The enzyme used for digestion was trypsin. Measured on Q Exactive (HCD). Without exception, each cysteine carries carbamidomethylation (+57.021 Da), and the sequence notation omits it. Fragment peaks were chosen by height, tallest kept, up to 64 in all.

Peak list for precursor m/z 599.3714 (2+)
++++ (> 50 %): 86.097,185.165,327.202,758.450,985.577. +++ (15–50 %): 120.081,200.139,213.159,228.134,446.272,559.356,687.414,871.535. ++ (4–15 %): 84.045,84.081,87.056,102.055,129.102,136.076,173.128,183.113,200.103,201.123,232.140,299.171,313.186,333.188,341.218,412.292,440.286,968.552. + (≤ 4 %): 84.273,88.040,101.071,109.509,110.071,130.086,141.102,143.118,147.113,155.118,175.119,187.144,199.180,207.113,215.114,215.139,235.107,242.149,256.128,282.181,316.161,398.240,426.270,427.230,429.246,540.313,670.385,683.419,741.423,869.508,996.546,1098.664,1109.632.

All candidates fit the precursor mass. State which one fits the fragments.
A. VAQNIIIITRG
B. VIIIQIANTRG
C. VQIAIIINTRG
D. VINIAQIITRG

D, which is VINIAQIITRG. Ion matches (b and y): 6 for A, 5 for B, 5 for C and 12 for D.

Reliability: 0.99
Annotated peaks: 232.140 -> y2, 333.188 -> y3, 446.272 -> y4, 559.356 -> y5, 687.414 -> y6, 758.450 -> y7, 871.535 -> y8, 985.577 -> y9, 1098.664 -> y10, 213.159 -> b2, 327.202 -> b3, 440.286 -> b4, 215.114 -> y2-NH3, 316.161 -> y3-NH3, 429.246 -> y4-NH3, 670.385 -> y6-NH3, 741.423 -> y7-NH3, 968.552 -> y9-NH3, 185.165 -> a2, 412.292 -> a4, 187.144 -> int(IT-CO), 200.103 -> int(AQ), 200.139 -> int(IN-CO), 215.139 -> int(IT), 228.134 -> int(IN), 242.149 -> int(QI), 299.171 -> int(NIA), 313.186 -> int(IAQ), 341.218 -> int(INI), 426.270 -> int(IAQI), 427.230 -> int(NIAQ), 84.045 -> imm(Q-NH3), 86.097 -> imm(L/I), 87.056 -> imm(N), 101.071 -> imm(Q)